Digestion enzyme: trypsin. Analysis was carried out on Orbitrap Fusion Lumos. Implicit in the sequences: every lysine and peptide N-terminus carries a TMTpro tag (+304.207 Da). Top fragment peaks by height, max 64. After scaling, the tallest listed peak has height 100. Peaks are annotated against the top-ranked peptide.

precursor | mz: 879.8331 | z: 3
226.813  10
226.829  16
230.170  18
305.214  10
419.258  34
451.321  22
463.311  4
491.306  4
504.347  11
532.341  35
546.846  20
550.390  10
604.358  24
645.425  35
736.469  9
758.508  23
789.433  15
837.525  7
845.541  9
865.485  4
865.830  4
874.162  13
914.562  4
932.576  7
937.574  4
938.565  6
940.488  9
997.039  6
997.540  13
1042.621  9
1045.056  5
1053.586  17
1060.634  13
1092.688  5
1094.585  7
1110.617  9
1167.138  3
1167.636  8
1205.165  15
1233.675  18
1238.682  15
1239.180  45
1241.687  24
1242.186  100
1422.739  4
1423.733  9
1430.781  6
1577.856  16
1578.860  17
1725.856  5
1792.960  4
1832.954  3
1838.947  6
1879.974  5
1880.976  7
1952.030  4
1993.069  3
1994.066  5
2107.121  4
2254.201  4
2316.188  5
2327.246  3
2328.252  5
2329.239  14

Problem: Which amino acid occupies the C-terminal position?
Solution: That is lysine (K).

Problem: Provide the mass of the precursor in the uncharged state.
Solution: A neutral mass of 2636.477 Da follows from (m/z − 1.00728) × 3.

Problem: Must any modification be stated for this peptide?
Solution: Negative.

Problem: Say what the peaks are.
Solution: {"y1": 451.321, "y2": 550.390, "y3": 736.469, "y4": 837.525, "y6": 1092.688, "y6(2+)": 546.846, "y7(2+)": 604.358, "y11": 1577.856, "y11(2+)": 789.433, "y13": 1792.960, "y14": 1879.974, "y14(2+)": 940.488, "y15": 1993.069, "y15(2+)": 997.039, "y16(2+)": 1053.586, "b1": 419.258, "b2": 532.341, "b3": 645.425, "b4": 758.508, "b5": 845.541, "b6": 932.576, "b7": 1060.634, "b11": 1430.781, "y16-NH3(2+)": 1045.056, "b6-H2O": 914.562, "b7-H2O": 1042.621, "a2": 504.347, "precursor-NH3(3+)": 874.162, "tag ion": 305.214, "y15(2+) isotope": 997.540, "y11 isotope": 1578.860, "y14 isotope": 1880.976, "y15 isotope": 1994.066}

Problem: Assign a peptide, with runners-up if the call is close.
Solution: {"NIILSSQPGTDDRVTWVK": 0.99}

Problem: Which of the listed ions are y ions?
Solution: y1, y2, y3, y4, y6, y7, y11, y13, y14, y15 and y16.